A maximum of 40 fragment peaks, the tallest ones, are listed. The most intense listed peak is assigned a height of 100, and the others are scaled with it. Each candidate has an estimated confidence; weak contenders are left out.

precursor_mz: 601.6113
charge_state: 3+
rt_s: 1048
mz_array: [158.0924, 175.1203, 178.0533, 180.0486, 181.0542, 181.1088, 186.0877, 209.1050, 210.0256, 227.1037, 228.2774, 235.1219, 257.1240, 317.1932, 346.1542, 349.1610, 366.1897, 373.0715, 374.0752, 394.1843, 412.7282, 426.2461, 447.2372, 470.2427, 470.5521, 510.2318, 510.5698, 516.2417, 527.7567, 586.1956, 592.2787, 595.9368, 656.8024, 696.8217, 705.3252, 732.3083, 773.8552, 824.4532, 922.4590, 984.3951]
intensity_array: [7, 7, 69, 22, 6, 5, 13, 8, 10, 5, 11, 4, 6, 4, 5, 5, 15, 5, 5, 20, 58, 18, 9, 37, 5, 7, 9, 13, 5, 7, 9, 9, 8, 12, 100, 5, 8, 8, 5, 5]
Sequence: NAAHPEEDDGGQRPPGR
Confidence: 99%
Calculated monoisotopic mass: 1801.8092 Da
Matched intensity: 65%
Bond coverage: 10 of 16
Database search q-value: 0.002
Observed mass: 1801.812 Da
Peak identities: 175.1203 = y1 | 426.2461 = y4 | 824.4532 = y8 | 412.7282 = y8++ | 470.2427 = y9++ | 527.7567 = y10++ | 592.2787 = y11++ | 656.8024 = y12++ | 705.3252 = y13++ | 773.8552 = y14++ | 516.2417 = y14+++ | 186.0877 = b2 | 257.1240 = b3 | 394.1843 = b4 | 922.4590 = y9-NH3 | 158.0924 = a2 | 366.1897 = a4 | 595.9368 = precursor-NH3+++ | 181.1088 = internal-AH-CO | 209.1050 = internal-AH | 227.1037 = internal-PE | 235.1219 = internal-HP

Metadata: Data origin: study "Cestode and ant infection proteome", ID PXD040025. The sample analysed here came from Temnothorax nylanderi. The peptides come from proteins digested with trypsin. Fragmentation by HCD; spectra measured on Q Exactive HF.